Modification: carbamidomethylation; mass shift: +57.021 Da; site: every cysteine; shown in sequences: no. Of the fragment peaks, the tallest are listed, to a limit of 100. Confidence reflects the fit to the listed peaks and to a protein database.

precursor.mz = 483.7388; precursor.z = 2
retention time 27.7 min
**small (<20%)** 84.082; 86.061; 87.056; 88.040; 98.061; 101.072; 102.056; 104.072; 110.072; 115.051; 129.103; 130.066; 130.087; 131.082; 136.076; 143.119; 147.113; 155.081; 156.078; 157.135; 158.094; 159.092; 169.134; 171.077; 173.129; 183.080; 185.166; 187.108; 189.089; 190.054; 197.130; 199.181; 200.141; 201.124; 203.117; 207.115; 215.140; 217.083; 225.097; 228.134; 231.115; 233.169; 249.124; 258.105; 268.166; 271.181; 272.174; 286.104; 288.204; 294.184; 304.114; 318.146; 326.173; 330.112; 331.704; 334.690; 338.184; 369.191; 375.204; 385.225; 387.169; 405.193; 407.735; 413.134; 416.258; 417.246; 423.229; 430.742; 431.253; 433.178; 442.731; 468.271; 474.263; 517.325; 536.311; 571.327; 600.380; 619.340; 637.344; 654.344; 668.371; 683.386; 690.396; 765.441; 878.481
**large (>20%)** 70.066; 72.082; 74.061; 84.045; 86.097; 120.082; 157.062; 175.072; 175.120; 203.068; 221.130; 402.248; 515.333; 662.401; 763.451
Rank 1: (-17.03)-QAM(+15.99)TLEFK
Est. probability: 0.99
Lower-ranked matches: none
Elemental formula: C43H67N9O14S
Monoisotopic mass: 965.4528 Da
Precursor mass error: +10.6 ppm
Share of listed intensity explained: 29%
Backbone bonds with an ion: 6 of 7
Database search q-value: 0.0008
From protein: Serine hydroxymethyltransferase, cytosolic (SHMT1, P34896)
Residues: 318-325
Taxon: Homo sapiens
Order not fixed by the main ion series: Q1-A2
Peak assignments: 86.097 (Imm-L/I) | 120.082 (Imm-F) | 74.061 (Imm-T) | 84.045 (a(1)) | 147.113 (y(1)) | 84.082 (Imm-K-NH3) | 129.103 (y(1)-H2O) | 294.184 (y(2)) | 130.087 (y(1)-NH3) | 330.112 (b(3)) | 423.229 (y(3)) | 536.311 (y(4)) | 637.344 (y(5)) | 102.056 (Imm-E) | 101.072 (Imm-Q) | 155.081 (a(2)) | 183.080 (b(2)) | 619.340 (y(5)-H2O)
Probable co-eluting peptide: SDTFINLR (2+, m/z 483.26): 175.120 (y(1)) | 203.068 (b(2)) | 288.204 (y(2)) | 304.114 (b(3)) | 402.248 (y(3)) | 515.333 (y(4)) | 662.401 (y(5)) | 763.451 (y(6)) | 878.481 (y(7))

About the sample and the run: The sample comes from Homo sapiens. Digested with trypsin. Mass spectrometer Q Exactive HF, fragmentation HCD.